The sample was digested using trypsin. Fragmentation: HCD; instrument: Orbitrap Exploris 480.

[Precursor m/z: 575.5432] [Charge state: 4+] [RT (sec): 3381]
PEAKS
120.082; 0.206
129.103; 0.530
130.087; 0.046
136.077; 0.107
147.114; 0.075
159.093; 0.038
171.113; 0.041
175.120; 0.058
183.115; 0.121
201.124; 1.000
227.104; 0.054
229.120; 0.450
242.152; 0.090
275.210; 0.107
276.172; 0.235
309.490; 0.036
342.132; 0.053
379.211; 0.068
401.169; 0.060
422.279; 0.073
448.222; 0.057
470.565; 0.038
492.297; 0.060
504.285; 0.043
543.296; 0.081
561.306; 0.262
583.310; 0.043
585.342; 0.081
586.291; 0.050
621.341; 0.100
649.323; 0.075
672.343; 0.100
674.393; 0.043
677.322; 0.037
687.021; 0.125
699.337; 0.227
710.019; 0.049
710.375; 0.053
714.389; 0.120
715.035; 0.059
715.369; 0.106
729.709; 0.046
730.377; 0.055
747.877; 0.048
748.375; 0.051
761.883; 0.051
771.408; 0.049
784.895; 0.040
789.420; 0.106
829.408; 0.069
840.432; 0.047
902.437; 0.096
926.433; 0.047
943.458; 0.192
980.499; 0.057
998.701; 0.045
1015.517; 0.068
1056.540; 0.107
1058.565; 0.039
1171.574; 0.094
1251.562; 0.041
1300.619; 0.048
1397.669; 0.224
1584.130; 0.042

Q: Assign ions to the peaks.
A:
- 147.114: y1 +K
- 275.210: y2 +K
- 422.279: y3 +F
- 585.342: y4 +Y
- 714.389: y5 +E
- 829.408: y6 +D
- 943.458: y7 +N
- 1056.540: y8 +L
- 1171.574: y9 +N[Deamidated]
- 586.291: y9++
- 1300.619: y10 +E
- 1397.669: y11 +P
- 699.337: y11++
- 229.120: b2 +ID
- 789.420: b7
- 129.103: y1-H2O
- 130.087: y1-NH3
- 926.433: y7-NH3
- 771.408: b7-H2O
- 201.124: a2
- 171.113: int LG
- 227.104: int PE
- 276.172: int FK
- 342.132: int PEN[Deamidated]
- 401.169: int DLGD
- 448.222: int GDFK
- 504.285: int DFKL
- 120.082: imm F
- 136.077: imm Y

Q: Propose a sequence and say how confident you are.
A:
#1 IDLGDFKLPEN[Deamidated]LNDEYFKK [very strong, 98%]

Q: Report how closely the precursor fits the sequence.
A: m/z calculated: 575.5428. Resulting error: +0.7 ppm.